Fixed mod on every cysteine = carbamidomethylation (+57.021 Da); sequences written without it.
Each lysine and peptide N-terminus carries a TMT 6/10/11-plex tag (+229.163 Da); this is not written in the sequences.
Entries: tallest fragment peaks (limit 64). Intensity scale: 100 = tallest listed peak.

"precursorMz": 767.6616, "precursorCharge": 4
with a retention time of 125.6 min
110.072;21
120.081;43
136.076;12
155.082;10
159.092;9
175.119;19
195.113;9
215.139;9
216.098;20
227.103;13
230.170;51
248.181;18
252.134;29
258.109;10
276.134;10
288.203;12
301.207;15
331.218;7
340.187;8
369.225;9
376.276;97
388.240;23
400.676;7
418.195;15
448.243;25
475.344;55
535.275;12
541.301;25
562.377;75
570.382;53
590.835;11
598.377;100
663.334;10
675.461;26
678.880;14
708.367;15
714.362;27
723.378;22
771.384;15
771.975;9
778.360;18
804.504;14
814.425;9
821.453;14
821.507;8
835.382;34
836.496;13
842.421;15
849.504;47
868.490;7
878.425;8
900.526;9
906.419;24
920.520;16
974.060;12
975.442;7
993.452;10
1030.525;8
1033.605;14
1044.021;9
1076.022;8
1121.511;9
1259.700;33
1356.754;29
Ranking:
1. AM(+15.99)SQDGASQFQEVIRQELELSVK - 0.99
Modifications: oxidation on M2 | Chemical formula: C126[13C]8H221N33[15N]2O44S | Monoisotopic mass: 3066.6061 Da | Mass error: +3.6 ppm | Backbone bonds with an ion: 18 of 22 | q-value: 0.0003 | Source protein: UTP--glucose-1-phosphate uridylyltransferase (UGP2, Q16851) | Species: Homo sapiens
Ion assignments: 120.081 -> Imm-F, 216.098 -> int(GAS), 230.170 -> intact tag, 301.207 -> b(1), 376.276 -> y(1), 448.243 -> b(2), 475.344 -> y(2), 535.275 -> b(3), 562.377 -> y(3), 663.334 -> b(4), 675.461 -> y(4), 714.362 -> b(5)-64, 771.384 -> b(6)-64, 771.975 -> y(11)^2, 778.360 -> b(5), 804.504 -> y(5), 835.382 -> b(6), 836.496 -> y(12)^2, 842.421 -> b(7)-64, 878.425 -> a(7), 900.526 -> y(13)^2, 906.419 -> b(7), 974.060 -> y(14)^2, 975.442 -> b(8)-18, 993.452 -> b(8), 1076.022 -> b(17)^2, 1121.511 -> b(9)
Further peaks fit a co-eluting peptide: TGPLPPGPPPEIVIYQELR/3 at m/z 768.11, with 175.119 -> y(1), 288.203 -> y(2), 388.240 -> b(2), 598.377 -> b(4), 708.367 -> y(5), 821.453 -> y(6), 849.504 -> b(7), 920.520 -> y(7), 1033.605 -> y(8), 1259.700 -> y(10), 1356.754 -> y(11)

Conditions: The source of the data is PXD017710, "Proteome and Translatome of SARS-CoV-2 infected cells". Sample source (organism): Homo sapiens. Sample conditions: run type: fraction series; material: cells; fraction: 5. Cleavage enzyme: trypsin. Spectra were recorded on Q Exactive HF using HCD fragmentation.